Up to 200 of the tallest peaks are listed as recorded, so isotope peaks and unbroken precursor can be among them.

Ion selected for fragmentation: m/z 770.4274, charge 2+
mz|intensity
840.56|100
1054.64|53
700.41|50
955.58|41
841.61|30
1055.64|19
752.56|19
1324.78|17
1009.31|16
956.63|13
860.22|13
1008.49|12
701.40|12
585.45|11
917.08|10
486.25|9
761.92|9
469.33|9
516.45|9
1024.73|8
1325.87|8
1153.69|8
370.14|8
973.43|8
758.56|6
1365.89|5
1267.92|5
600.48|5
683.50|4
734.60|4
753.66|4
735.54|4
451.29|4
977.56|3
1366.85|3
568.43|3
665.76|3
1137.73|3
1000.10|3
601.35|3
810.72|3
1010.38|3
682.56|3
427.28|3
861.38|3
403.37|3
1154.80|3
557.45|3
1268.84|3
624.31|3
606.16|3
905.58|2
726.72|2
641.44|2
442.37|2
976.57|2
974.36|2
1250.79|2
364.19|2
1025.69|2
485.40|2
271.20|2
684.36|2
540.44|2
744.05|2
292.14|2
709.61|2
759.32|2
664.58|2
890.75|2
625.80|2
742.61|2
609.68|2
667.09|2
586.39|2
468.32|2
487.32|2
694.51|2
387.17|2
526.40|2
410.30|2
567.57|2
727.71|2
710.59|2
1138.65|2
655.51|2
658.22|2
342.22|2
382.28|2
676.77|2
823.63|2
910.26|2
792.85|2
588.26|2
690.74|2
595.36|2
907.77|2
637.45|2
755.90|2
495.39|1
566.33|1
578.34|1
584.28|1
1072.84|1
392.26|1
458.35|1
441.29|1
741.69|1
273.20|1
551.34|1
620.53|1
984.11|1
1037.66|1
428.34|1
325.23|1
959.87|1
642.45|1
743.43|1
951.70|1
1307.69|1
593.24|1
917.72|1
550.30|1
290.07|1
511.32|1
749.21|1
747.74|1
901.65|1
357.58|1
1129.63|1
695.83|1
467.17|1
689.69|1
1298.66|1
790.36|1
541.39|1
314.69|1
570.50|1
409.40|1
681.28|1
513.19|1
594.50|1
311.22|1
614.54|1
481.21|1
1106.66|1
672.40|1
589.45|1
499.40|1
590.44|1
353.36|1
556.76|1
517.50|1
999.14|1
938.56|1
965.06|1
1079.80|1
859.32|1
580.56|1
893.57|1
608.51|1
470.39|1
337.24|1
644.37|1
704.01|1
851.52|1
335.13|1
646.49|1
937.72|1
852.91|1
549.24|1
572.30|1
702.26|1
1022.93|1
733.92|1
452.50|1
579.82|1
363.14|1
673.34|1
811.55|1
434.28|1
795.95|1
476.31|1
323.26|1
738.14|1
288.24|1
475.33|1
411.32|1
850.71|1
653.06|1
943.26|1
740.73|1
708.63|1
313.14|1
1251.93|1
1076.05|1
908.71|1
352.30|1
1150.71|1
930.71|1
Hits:
* SKGNVVDPNILIDR (very high, 99%)
Mods: none; Error: -0.9 ppm; Cleavages seen: 9 of 13; Source protein: Methionine--tRNA ligase (metG, P67578); Residues: 312-325; Taxon: Staphylococcus aureus; Measured neutral mass: 1538.840 Da
Explained peaks:
y3	403.37
y4	516.45
y7	840.56
y8	955.58
y9	1054.64
y10	1153.69
y12	1324.78
b5	486.25
b6	585.45
b7	700.41
b10	1024.73
b11	1137.73
b12	1250.79
b13	1365.89
b4-NH3	370.14
b5-NH3	469.33
b7-H2O	682.56
a6	557.45
b5-NH3 isotope	470.39
b5 isotope	487.32
y4 isotope	517.50
b6 isotope	586.39
b7 isotope	701.40
y7 isotope	841.61
y8 isotope	956.63
b10 isotope	1025.69
y9 isotope	1055.64
b11 isotope	1138.65
y10 isotope	1154.80
b12 isotope	1251.93
y12 isotope	1325.87
b13 isotope	1366.85

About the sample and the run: The sample under study is from Staphylococcus aureus subsp. aureus str. Newman. Experimental condition: strain: Newman; material: cells; medium: chemically defined medium without methionine; treatment: methionine addition after methionine deprivation; dose: 10 mM methionine; time: 240 min after methionine addition; method: Orbitrap Elite, label-free. Proteins were subjected to digestion with trypsin. The spectra were recorded with CID fragmentation. Fragment masses are of low resolution, good to about 0.5 m/z.